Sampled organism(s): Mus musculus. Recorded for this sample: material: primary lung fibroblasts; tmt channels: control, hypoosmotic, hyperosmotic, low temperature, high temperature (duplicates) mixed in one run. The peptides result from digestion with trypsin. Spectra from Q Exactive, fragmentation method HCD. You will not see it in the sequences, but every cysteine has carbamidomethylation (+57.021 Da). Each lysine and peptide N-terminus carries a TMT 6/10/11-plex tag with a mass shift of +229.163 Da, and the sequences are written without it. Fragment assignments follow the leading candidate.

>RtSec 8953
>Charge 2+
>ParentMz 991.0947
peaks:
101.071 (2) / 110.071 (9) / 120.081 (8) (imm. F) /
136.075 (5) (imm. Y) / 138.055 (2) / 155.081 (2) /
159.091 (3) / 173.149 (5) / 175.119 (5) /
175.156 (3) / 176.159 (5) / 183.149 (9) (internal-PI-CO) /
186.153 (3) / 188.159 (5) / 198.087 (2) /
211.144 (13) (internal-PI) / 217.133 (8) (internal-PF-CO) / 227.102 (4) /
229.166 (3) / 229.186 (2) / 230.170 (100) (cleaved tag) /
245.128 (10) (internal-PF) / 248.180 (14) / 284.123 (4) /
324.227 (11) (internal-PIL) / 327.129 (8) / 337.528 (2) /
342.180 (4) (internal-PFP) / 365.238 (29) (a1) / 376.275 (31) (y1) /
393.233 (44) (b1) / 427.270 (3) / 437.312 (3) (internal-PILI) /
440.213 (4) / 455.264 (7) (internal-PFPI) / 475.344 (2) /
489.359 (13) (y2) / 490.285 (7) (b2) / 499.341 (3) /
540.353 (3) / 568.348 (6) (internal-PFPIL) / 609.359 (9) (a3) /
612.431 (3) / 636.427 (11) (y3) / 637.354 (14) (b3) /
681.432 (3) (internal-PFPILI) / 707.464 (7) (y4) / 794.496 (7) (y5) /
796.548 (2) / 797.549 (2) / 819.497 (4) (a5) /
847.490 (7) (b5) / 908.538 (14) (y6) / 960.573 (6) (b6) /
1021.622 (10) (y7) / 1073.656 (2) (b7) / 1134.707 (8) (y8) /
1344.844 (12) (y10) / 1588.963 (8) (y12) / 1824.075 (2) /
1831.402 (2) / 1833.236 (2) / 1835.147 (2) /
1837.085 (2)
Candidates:
- YPFPILINSAFLK, probability 99%
Calculated monoisotopic mass: 1980.1854 Da; Explained intensity: 78%; Neutral mass: 1980.175 Da